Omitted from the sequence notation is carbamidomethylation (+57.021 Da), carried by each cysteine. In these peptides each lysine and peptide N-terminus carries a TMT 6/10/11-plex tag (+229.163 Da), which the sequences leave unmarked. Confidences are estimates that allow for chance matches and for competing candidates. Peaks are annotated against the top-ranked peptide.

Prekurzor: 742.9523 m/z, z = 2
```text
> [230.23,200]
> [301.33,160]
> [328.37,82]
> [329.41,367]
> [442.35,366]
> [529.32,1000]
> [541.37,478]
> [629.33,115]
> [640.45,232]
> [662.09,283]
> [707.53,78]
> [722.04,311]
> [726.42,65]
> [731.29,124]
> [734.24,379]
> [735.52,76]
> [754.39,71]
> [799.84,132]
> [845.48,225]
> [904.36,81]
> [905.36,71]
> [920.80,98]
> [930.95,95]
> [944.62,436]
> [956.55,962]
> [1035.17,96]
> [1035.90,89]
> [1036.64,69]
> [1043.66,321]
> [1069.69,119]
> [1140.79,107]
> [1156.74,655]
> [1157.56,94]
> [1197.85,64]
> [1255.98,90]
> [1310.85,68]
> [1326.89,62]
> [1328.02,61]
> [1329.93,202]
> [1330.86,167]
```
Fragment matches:
529.32  y5
731.29  y7
845.48  y8
944.62  y9
1043.66  y10
1156.74  y11
329.41  b1
442.35  b2
541.37  b3
640.45  b4
754.39  b5
956.55  b7
1069.69  b8
1140.79  b9
1197.85  b10
1310.85  b11
301.33  a1
726.42  a5
734.24  precursor-H2O++
1157.56  y11 M+1
Peptide matches:
#1 VLVVNSDLAGLR (high)
Calculated monoisotopic mass: 1483.8925 Da | Error: -1.7 ppm | Intensity explained: 72% | Bonds covered: 10 of 11 | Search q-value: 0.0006 | Neutral mass: 1483.890 Da | Order not shown by the fragments: S6-D7

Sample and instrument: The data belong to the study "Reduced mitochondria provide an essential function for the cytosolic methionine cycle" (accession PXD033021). The biological source of the sample is Paratrimastix pyriformis. Sample details: material: cells; tmt channels: differential centrifugation subcellular fractions (LOPIT). Protease for the digest: trypsin. Run on Orbitrap Fusion, fragmented with CID. Expect fragment mass errors of up to 0.5 m/z.